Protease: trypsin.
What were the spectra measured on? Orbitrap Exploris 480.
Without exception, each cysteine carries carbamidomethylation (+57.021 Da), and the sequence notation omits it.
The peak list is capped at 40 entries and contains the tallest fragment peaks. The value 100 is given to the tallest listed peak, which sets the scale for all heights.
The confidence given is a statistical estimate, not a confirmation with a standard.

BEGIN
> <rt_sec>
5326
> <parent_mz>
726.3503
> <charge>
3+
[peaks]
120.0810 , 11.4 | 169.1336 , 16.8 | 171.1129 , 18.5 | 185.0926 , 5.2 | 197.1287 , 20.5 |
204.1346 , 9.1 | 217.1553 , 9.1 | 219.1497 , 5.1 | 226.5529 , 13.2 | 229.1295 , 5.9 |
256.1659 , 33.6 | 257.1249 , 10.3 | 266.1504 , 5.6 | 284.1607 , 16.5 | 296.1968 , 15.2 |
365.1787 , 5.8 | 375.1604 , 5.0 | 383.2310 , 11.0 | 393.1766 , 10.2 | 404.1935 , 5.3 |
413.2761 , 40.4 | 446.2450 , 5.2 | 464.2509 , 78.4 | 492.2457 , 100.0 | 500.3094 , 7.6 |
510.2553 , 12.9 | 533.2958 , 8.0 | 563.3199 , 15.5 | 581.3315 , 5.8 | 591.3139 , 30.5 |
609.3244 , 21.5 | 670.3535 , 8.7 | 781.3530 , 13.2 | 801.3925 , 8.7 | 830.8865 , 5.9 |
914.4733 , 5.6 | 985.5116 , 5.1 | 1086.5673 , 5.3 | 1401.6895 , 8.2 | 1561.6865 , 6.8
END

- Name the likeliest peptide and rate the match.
  IGAGAFVCGEETALMHSIEGK [99%]

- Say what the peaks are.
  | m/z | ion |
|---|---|
| 171.1129 | b2 |
| 781.3530 | y14^2+ |
| 120.0810 | immonium F |
| 204.1346 | y2 |
| 801.3925 | y7 |
| 670.3535 | y6 |
| 533.2958 | y5 |
| 1561.6865 | y14 |
| 830.8865 | y15^2+ |
| 914.4733 | y8 |
| 1086.5673 | y10 |
| 985.5116 | y9 |